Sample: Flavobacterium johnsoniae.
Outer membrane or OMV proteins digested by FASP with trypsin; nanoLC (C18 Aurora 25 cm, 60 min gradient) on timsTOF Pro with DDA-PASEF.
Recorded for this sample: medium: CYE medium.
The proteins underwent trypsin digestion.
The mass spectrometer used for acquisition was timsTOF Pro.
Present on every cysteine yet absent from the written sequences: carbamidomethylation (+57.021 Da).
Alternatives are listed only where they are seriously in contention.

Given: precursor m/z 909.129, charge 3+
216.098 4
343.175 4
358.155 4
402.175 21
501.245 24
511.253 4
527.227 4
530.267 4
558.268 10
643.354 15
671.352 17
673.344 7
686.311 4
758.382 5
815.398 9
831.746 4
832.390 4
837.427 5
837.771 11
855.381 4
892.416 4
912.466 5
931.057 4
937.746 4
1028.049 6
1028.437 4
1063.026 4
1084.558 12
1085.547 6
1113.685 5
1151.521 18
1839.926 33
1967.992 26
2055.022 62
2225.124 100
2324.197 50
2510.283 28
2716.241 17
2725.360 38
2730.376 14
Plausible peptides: {"SQWVGISGAPETQSFSIHGPLRNEK": 0.90}
Formula: C120H185N35O38
Calculated monoisotopic mass: 2724.3620 Da
Bonds covered: 8 of 24
Organism: Flavobacterium johnsoniae
Peak annotations:
m/z 216.10: b2
m/z 343.18: WVG internal
m/z 402.18: b3
m/z 501.25: b4
m/z 558.27: b5
m/z 643.35: a6
m/z 671.35: b6
m/z 758.38: b7
m/z 815.40: b8
m/z 837.43: y23+++
m/z 1084.56: y20++
m/z 1839.93: y16
m/z 1967.99: y18
m/z 2055.02: y19
m/z 2225.12: y21
m/z 2324.20: y22
m/z 2510.28: y23
m/z 2725.36: precursor